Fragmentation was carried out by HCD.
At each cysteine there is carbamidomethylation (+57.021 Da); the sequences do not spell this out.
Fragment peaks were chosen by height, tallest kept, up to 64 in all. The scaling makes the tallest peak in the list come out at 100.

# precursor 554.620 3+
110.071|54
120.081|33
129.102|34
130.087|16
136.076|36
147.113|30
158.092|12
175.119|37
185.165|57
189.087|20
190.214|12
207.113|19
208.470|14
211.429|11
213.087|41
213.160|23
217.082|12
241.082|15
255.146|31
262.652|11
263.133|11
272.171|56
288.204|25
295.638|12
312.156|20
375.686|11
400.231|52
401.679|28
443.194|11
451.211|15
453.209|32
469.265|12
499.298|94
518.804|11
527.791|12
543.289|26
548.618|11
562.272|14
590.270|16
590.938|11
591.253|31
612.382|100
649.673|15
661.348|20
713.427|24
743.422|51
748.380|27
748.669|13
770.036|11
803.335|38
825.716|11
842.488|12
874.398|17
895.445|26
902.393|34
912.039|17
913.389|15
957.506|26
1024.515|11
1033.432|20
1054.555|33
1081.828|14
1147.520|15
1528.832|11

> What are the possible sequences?
* QENVHPDVMLVQPR: very strong

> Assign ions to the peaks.
110.071 is H immonium | 158.092 is y1-NH3 | 175.119 is y1 | 185.165 is internal LV-CO | 213.087 is internal PD | 213.160 is internal LV | 241.082 is b2-NH3 | 255.146 is y2-NH3 | 272.171 is y2 | 295.638 is b5-H2O++ | 312.156 is internal PDV | 400.231 is y3 | 401.679 is b7-H2O++ | 443.194 is internal PDVM | 451.211 is b8-H2O++ | 453.209 is b4-H2O | 499.298 is y4 | 527.791 is y9++ | 548.618 is prec-H2O+++ | 590.270 is b5-H2O | 591.253 is b5-NH3 | 612.382 is y5 | 743.422 is y6 | 803.335 is b7-NH3 | 842.488 is y7 | 902.393 is b8-NH3 | 1033.432 is b9-NH3

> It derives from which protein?
Importin subunit beta-1 (KPNB1, Q14974), residues 780 to 793.

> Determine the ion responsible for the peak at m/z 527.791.
The signal at m/z 527.791 corresponds to y9++, namely the last 9 residues (PDVMLVQPR), charge 2+.

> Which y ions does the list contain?
y1, y2, y3, y4, y5, y6, y7 and y9.

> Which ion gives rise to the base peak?
m/z 612.382: y5, the last 5 residues (LVQPR), charge 1+.